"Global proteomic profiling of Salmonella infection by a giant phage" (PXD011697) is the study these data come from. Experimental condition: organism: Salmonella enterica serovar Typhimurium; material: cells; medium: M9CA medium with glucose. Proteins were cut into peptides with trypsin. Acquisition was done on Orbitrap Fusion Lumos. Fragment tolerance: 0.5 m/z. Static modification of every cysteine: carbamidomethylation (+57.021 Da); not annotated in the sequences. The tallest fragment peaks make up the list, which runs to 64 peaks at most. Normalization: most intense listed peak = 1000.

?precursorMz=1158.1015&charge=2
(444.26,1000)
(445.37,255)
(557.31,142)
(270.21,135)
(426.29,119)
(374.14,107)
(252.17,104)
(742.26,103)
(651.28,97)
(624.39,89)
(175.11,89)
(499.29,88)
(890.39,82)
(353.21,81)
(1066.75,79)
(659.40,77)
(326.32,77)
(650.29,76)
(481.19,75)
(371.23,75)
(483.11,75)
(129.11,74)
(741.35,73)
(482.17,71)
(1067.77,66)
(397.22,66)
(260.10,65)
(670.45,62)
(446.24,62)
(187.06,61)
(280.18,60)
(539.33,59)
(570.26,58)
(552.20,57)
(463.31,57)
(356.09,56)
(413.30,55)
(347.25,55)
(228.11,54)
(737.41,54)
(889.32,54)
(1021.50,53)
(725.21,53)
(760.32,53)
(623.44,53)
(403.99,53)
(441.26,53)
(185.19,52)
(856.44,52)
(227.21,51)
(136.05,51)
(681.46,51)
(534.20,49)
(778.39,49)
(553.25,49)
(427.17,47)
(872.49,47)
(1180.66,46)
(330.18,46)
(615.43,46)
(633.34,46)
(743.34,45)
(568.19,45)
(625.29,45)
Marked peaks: 260.10 (y2 +LK), 347.25 (y3 +S), 444.26 (y4 +P), 557.31 (y5 +I), 670.45 (y6 +L), 741.35 (y7 +A), 856.44 (y8 +D), 1066.75 (y10 +PL), 1180.66 (y11 +N), 270.21 (b2 +(+42.01)-IN), 371.23 (b3 +T), 499.29 (b4 +Q), 659.40 (b5 +C), 760.32 (b6 +T), 129.11 (y1-H2O), 330.18 (y3-NH3), 426.29 (y4-H2O), 539.33 (y5-H2O), 252.17 (b2-H2O), 353.21 (b3-H2O), 481.19 (b4-H2O), 742.26 (b6-H2O), 889.32 (b7-H2O), 890.39 (b7-NH3), 427.17 (y4-H2O 13C), 445.37 (y4 13C), 1067.77 (y10 13C)
Sequence: (+42.01)-INTQCTFVENPLDALIPSLK (moderate, 80%)
Observed mass: 2314.188 Da